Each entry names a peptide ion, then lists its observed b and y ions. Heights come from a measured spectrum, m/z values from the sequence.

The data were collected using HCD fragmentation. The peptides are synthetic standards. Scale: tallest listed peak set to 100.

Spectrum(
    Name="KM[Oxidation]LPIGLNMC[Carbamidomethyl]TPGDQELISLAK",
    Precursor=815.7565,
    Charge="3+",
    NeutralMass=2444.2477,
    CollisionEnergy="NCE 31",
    peakList=[(1170.64,100,"y11"),(585.82,95,"y11^2"),(883.51,35,"b8"),(418.27,30,"y4"),(147.11,28,"y1"),(218.15,22,"y2"),(656.38,20,"b6"),(769.46,20,"b7"),(389.22,19,"b3"),(1073.58,18,"y10"),(1271.68,18,"y12"),(1014.55,16,"b9"),(1016.56,16,"y9"),(1275.63,13,"b11"),(531.35,12,"y5"),(901.54,12,"y8"),(507.78,11,"b9^2"),(599.36,11,"b5"),(636.35,10,"y12^2"),(644.43,10,"y6"),(773.48,10,"y7"),(276.14,9,"b2"),(1431.71,9,"y13"),(331.23,7,"y3"),(442.26,7,"b8^2"),(980.50,6,"y18^2"),(1174.58,6,"b10"),(716.36,5,"y13^2")]
)

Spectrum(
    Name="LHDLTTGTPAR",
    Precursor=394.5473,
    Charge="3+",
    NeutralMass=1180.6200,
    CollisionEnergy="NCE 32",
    peakList=[(343.21,100,"y3"),(366.18,51,"b3"),(251.15,43,"b2"),(175.12,41,"y1"),(501.28,28,"y5"),(172.11,27,"y3^2"),(246.16,20,"y2"),(479.26,13,"b4"),(444.26,10,"y4"),(602.33,9,"y6"),(580.31,5,"b5"),(466.25,3,"y9^2"),(738.38,3,"b7"),(222.63,2,"y4^2"),(352.19,2,"y7^2")]
)

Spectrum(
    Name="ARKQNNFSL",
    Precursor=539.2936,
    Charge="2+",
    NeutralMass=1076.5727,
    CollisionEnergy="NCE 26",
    peakList=[(473.75,100,"b8^2"),(430.23,80,"b7^2"),(219.13,40,"y2"),(712.38,40,"b6"),(859.45,40,"b7")]
)

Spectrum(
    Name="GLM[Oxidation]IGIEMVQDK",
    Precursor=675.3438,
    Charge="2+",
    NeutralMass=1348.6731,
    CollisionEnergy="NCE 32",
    peakList=[(919.46,100,"y8"),(318.15,61,"b3"),(1032.54,42,"y9"),(749.35,34,"y6"),(390.20,21,"y3"),(171.11,19,"b2"),(862.43,19,"y7"),(620.31,18,"y5"),(489.27,16,"y4"),(262.14,13,"y2"),(488.25,11,"b5"),(147.11,9,"y1"),(1179.57,5,"y10")]
)

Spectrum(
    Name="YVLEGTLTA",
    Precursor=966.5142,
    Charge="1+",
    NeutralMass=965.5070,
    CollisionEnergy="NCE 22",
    peakList=[(776.42,100,"b7"),(877.47,68,"b8"),(663.33,57,"b6"),(704.38,36,"y7"),(591.30,32,"y6"),(505.27,20,"b4"),(562.29,11,"b5"),(462.26,10,"y5"),(376.22,7,"b3"),(263.14,4,"b2"),(304.19,2,"y3"),(405.23,2,"y4"),(191.10,1,"y2")]
)

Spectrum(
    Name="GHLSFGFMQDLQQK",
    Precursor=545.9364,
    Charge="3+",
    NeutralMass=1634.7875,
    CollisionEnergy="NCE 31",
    peakList=[(746.36,100,"b7"),(631.34,68,"y5"),(759.40,62,"y6"),(599.29,55,"b6"),(147.11,23,"y1"),(516.31,21,"y4"),(890.44,19,"y7"),(275.17,16,"y2"),(877.40,15,"b8"),(195.09,13,"b2"),(308.17,12,"b3"),(403.23,12,"y3"),(445.72,11,"y7^2"),(373.68,6,"b7^2"),(395.20,5,"b4"),(542.27,4,"b5"),(1120.49,4,"b10"),(439.20,3,"b8^2"),(380.20,2,"y6^2")]
)

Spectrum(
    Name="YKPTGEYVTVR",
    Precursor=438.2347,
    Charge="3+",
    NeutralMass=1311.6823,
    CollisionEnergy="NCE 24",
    peakList=[(375.24,100,"y3"),(474.30,55,"y4"),(676.33,29,"b6"),(839.39,27,"b7"),(637.37,26,"y5"),(511.27,15,"y9^2"),(319.19,11,"y5^2"),(175.12,10,"y1"),(274.19,10,"y2"),(237.66,9,"y4^2"),(338.67,9,"b6^2"),(292.17,8,"b2"),(420.20,7,"b7^2"),(575.32,7,"y10^2"),(188.12,3,"y3^2"),(547.29,3,"b5"),(520.26,2,"b9^2"),(823.43,2,"y7"),(938.46,2,"b8"),(412.22,1,"y7^2"),(469.73,1,"b8^2"),(924.48,1,"y8")]
)

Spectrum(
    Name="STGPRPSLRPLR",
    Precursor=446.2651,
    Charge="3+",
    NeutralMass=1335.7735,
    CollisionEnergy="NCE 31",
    peakList=[(385.26,100,"y3"),(175.12,75,"y1"),(419.77,75,"y7^2"),(189.09,69,"b2"),(476.77,56,"b9^2"),(581.84,38,"b11^2"),(574.85,19,"y10^2"),(327.72,12,"y5^2"),(499.26,12,"b5"),(546.34,12,"y9^2"),(193.13,6,"y3^2"),(683.35,6,"b7"),(796.43,6,"b8")]
)

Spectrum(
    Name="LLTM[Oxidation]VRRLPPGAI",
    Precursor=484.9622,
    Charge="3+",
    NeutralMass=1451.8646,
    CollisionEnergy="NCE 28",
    peakList=[(613.86,100,"y11^2"),(661.39,51,"b12^2"),(670.40,49,"y12^2"),(625.87,19,"b11^2"),(132.10,13,"y1"),(227.18,7,"b2"),(203.14,3,"y2"),(454.27,2,"y5"),(500.31,1,"b8^2"),(563.33,1,"y10^2")]
)

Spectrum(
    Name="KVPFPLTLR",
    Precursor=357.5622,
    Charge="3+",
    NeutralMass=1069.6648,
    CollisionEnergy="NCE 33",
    peakList=[(389.25,100,"y3"),(175.12,67,"y1"),(502.33,61,"y4"),(472.29,50,"b4"),(599.39,32,"y5"),(288.20,21,"y2"),(325.22,20,"b3"),(228.17,12,"b2")]
)

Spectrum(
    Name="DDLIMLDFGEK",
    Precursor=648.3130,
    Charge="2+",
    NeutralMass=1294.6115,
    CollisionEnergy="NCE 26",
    peakList=[(839.40,100,"y7"),(344.15,58,"b3"),(952.48,41,"y8"),(708.36,24,"y6"),(457.23,15,"b4"),(595.27,13,"y5"),(231.06,12,"b2"),(480.25,9,"y4"),(1065.56,5,"y9"),(333.18,4,"y3"),(588.27,4,"b5"),(298.14,2,"y5^2"),(476.74,2,"y8^2"),(147.11,1,"y1")]
)

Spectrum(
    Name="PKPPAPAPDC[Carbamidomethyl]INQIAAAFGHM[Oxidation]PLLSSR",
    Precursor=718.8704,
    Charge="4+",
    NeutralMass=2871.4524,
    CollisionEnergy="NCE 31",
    peakList=[(687.35,100,"y13^2"),(672.40,98,"y6"),(743.90,46,"y14^2"),(226.15,43,"b2"),(864.95,34,"y16^2"),(651.83,32,"y12^2"),(659.39,28,"b7"),(693.85,28,"b13^2"),(616.32,22,"y11^2"),(516.25,19,"b10^2"),(629.82,19,"b12^2"),(685.35,19,"b20^3"),(738.70,17,"y20^3"),(807.92,17,"y15^2"),(819.44,16,"y7"),(883.11,14,"y25^3"),(491.30,13,"b5"),(580.80,13,"y10^2"),(349.18,12,"y3"),(750.39,12,"b14^2"),(1013.52,12,"y9"),(1031.50,12,"b10"),(462.27,9,"y4"),(478.75,9,"y8^2"),(734.36,9,"b21^3"),(871.47,9,"b9"),(1144.58,9,"b11"),(507.26,8,"y9^2"),(572.79,8,"b11^2"),(856.94,8,"b17^2"),(1160.59,8,"y10"),(330.20,7,"b7^2"),(436.24,7,"b9^2"),(956.50,7,"y8"),(175.12,5,"y1"),(756.44,5,"b8"),(821.42,5,"b16^2"),(921.49,5,"y17^2"),(785.91,4,"b15^2"),(794.73,4,"y22^3"),(1231.63,4,"y11"),(1258.62,4,"b12"),(1302.66,4,"y12"),(1373.70,4,"y13"),(262.15,3,"y2"),(294.68,3,"b6^2"),(336.71,3,"y6^2"),(410.22,3,"y7^2"),(575.35,3,"y5"),(588.35,3,"b6"),(958.99,3,"b19^2"),(1001.50,3,"y18^2"),(1027.52,3,"b20^2"),(1059.02,3,"y19^2"),(1107.54,3,"y20^2"),(378.72,2,"b8^2"),(1386.68,2,"b13"),(762.38,1,"y21^3")]
)

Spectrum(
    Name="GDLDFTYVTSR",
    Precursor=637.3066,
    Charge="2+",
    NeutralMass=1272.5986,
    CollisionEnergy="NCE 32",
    peakList=[(726.38,100,"y6"),(873.45,74,"y7"),(988.47,70,"y8"),(625.33,66,"y5"),(462.27,35,"y4"),(363.20,33,"y3"),(175.12,23,"y1"),(401.17,19,"b4"),(286.14,14,"b3"),(173.06,13,"b2"),(262.15,10,"y2"),(1101.56,5,"y9"),(649.28,3,"b6")]
)